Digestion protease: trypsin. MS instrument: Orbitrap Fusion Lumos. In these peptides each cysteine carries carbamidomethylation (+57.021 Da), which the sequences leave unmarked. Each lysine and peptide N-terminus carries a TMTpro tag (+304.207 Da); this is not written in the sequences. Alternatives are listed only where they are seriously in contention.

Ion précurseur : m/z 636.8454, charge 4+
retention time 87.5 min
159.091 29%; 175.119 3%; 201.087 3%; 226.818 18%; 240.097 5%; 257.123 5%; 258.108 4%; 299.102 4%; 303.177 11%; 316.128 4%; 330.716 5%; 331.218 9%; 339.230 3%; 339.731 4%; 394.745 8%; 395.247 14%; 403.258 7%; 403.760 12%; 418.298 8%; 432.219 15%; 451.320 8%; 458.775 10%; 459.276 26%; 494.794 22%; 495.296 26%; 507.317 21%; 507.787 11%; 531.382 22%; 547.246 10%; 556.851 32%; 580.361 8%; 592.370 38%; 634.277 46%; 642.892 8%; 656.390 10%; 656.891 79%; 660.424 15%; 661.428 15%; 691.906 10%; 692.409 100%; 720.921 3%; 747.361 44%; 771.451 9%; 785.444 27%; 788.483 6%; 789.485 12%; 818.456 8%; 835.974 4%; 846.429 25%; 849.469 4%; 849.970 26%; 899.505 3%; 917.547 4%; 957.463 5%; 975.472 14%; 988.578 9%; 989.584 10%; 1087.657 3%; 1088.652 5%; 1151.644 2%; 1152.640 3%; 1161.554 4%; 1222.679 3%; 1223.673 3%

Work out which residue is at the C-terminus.
R = arginine.

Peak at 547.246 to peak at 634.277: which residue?
The step is 87.031; serine (S) has residue mass 87.032 and matches it.

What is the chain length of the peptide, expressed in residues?
16 residues.

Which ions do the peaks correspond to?
175.12 = y1 +R, 303.18 = y2 +Q, 432.22 = y3 +E, 547.25 = y4 +D, 634.28 = y5 +S, 747.36 = y6 +L, 846.43 = y7 +V, 975.47 = y8 +E, 1161.55 = y9 +W, 507.32 = b3++ +FKE, 556.85 = b4++ +V, 592.37 = b5++ +A, 656.89 = b6++ +E, 692.41 = b7++ +A, 785.44 = b8++ +W, 849.97 = b9++ +E, 899.51 = b10++ +V, 957.46 = y8-H2O, 201.09 = internal-AE, 240.10 = internal-EQ-H2O, 258.11 = internal-EQ, 316.13 = internal-WE, 159.09 = immonium W

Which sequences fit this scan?
1. FKEVAEAWEVLSDEQR [0.99]

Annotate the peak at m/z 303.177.
m/z 303.177 is y2: the last 2 residues (QR), charge 1+.

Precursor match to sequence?
Calculated m/z: 636.8452; error: +0.3 ppm.